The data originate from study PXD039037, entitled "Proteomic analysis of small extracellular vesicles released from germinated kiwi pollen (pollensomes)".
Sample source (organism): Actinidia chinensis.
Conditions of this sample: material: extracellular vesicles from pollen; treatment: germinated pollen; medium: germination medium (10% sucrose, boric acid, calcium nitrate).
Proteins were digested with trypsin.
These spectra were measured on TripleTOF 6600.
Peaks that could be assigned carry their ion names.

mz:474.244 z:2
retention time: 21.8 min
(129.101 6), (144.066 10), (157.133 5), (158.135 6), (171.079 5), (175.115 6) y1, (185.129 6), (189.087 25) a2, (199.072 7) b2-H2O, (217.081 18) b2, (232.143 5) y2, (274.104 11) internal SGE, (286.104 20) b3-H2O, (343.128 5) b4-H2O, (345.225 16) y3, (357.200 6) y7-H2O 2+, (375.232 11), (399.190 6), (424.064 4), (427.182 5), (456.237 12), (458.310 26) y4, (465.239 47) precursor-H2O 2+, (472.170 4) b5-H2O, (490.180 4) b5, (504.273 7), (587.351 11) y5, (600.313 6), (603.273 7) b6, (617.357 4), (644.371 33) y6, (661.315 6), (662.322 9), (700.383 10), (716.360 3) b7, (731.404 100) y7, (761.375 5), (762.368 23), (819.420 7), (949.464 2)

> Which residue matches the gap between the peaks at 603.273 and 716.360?
The gap comes to 113.087. The residue that fits is leucine or isoleucine (L/I), residue mass 113.084.

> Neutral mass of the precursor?
M = (m/z − 1.00728) × 2 = 946.473 Da.

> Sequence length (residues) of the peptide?
Peptide length = 9 residues.

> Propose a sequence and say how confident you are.
DTSGEILGR
Posterior probability: 99%
Other candidates: none in contention

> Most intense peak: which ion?
m/z 731.404 = y7; the last 7 residues (SGEILGR), charge 1+.